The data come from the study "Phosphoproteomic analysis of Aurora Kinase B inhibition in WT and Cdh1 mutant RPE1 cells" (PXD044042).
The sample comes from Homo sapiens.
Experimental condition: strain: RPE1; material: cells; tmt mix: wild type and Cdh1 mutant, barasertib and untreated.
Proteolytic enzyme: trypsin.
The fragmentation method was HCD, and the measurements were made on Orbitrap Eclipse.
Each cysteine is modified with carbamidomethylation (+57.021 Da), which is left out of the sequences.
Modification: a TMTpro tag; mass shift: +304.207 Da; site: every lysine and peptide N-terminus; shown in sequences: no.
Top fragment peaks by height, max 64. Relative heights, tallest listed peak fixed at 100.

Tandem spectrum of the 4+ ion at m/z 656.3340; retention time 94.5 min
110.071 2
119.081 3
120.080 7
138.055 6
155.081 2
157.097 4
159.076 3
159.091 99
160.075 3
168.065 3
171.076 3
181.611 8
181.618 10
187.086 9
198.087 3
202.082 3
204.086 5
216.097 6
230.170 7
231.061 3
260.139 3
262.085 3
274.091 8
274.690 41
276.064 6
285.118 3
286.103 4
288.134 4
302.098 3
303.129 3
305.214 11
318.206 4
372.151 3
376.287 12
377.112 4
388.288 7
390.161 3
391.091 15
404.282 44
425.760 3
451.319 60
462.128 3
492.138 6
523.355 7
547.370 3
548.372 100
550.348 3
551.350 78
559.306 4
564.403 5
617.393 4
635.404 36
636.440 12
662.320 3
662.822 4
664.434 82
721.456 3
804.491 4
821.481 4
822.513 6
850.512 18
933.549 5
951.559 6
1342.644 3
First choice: VFIWTCDDASSNTWSPK [very high]
PTMs: only the fixed ones; Precursor mass error: -0.5 ppm; Intensity explained: 85%; Source protein: Protein SEC13 homolog (SEC13, P55735); Species: Homo sapiens; Order taken from the database: C6-T13
Identified fragments: 120.080 -> imm. F, 159.076 -> int(AS), 159.091 -> imm. W, 198.087 -> int(NT-H2O), 202.082 -> int(SN), 216.097 -> int(NT), 231.061 -> int(DD), 260.139 -> int(WT-CO), 262.085 -> int(TC), 274.690 -> y(2)++, 276.064 -> int(CD), 285.118 -> int(SNT-H2O), 288.134 -> int(WT), 302.098 -> int(DDA), 303.129 -> int(SNT), 305.214 -> intact tag, 318.206 -> y(3)++, 376.287 -> a(1), 377.112 -> int(TCD), 390.161 -> int(SSNT), 391.091 -> int(CDD), 404.282 -> b(1), 451.319 -> y(1), 462.128 -> int(CDDA), 492.138 -> int(TCDD), 523.355 -> a(2), 548.372 -> y(2), 551.350 -> b(2), 617.393 -> y(3)-H2O, 635.404 -> y(3), 636.440 -> a(3), 664.434 -> b(3), 821.481 -> y(4), 822.513 -> a(4), 850.512 -> b(4), 933.549 -> b(5)-H2O, 951.559 -> b(5)